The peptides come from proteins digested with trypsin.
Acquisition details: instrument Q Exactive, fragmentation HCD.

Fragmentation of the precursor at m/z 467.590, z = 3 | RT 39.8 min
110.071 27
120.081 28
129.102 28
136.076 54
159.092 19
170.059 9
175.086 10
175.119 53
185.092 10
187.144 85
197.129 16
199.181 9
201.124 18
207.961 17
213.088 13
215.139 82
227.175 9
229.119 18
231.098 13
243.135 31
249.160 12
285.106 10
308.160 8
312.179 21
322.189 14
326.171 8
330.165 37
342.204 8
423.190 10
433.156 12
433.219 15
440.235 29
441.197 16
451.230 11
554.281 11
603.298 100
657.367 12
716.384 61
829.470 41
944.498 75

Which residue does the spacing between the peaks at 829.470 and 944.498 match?
Here the gap is 115.028, a match for aspartate (D) with its residue mass of 115.027.

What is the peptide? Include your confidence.
IETIDLLYQHR - 99%

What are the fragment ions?
imm(H) at 110.07 | imm(Y) at 136.08 | y1 at 175.12 | int(LL-CO) at 199.18 | int(ID-CO) at 201.12 | int(ET-H2O) at 213.09 | a2 at 215.14 | int(LL) at 227.18 | int(ID) at 229.12 | int(ET) at 231.10 | b2 at 243.14 | y2 at 312.18 | b3-H2O at 326.17 | int(TID) at 330.17 | int(IDL) at 342.20 | y3 at 440.24 | b5-H2O at 554.28 | y4 at 603.30 | y5 at 716.38 | y6 at 829.47 | y7 at 944.50

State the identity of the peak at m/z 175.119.
m/z 175.119: y1, the last residue (R), charge 1+.

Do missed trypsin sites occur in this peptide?
The peptide contains none.

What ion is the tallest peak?
m/z 603.298: y4, the last 4 residues (YQHR), charge 1+.